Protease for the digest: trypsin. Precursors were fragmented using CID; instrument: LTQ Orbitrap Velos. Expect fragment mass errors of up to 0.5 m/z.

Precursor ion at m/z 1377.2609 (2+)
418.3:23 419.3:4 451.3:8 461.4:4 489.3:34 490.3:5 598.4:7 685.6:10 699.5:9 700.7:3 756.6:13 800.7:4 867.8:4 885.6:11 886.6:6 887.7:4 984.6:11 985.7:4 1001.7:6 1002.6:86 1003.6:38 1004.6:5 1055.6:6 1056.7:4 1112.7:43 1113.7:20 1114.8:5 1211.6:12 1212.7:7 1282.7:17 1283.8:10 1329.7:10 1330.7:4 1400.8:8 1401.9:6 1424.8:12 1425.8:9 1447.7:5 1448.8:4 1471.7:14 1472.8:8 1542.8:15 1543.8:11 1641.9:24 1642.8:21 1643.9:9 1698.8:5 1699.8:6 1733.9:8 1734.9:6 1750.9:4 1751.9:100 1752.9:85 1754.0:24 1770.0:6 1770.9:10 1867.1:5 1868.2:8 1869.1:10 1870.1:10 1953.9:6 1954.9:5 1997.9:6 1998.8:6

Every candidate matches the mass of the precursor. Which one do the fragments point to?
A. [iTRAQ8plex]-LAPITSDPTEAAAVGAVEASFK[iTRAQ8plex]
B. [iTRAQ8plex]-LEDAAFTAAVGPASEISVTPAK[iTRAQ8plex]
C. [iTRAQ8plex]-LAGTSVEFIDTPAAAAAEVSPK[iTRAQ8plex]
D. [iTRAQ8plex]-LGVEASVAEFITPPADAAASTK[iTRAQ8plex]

A, which is [iTRAQ8plex]-LAPITSDPTEAAAVGAVEASFK[iTRAQ8plex].

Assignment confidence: 99%
Peak assignments:
| m/z | ion |
|---|---|
| 418.3 | b1 |
| 419.3 | b1 isotope |
| 451.3 | y1 |
| 461.4 | a2 |
| 489.3 | b2 |
| 490.3 | b2 isotope |
| 598.4 | y2 |
| 685.6 | y3 |
| 699.5 | b4 |
| 700.7 | b4 isotope |
| 756.6 | y4 |
| 800.7 | b5 |
| 885.6 | y5 |
| 886.6 | y5 isotope |
| 984.6 | y6 or b7-18 |
| 1002.6 | b7 |
| 1003.6 | b7 isotope |
| 1055.6 | y7 |
| 1056.7 | y7 isotope |
| 1112.7 | y8 |
| 1113.7 | y8 isotope |
| 1211.6 | y9 |
| 1212.7 | y9 isotope |
| 1282.7 | y10 |
| 1283.8 | y10 isotope |
| 1329.7 | b10 |
| 1330.7 | b10 isotope |
| 1400.8 | b11 |
| 1401.9 | b11 isotope |
| 1424.8 | y12 |
| 1425.8 | y12 isotope |
| 1471.7 | b12 |
| 1472.8 | b12 isotope |
| 1542.8 | b13 |
| 1543.8 | b13 isotope |
| 1641.9 | b14 |
| 1642.8 | b14 isotope |
| 1698.8 | b15 |
| 1733.9 | y15-18 |
| 1751.9 | y15 |
| 1752.9 | y15 isotope |
| 1770.0 | b16 |
| 1867.1 | y16 |
| 1869.1 | b17 |
| 1870.1 | b17 isotope |
| 1953.9 | y17 |
| 1954.9 | y17 isotope |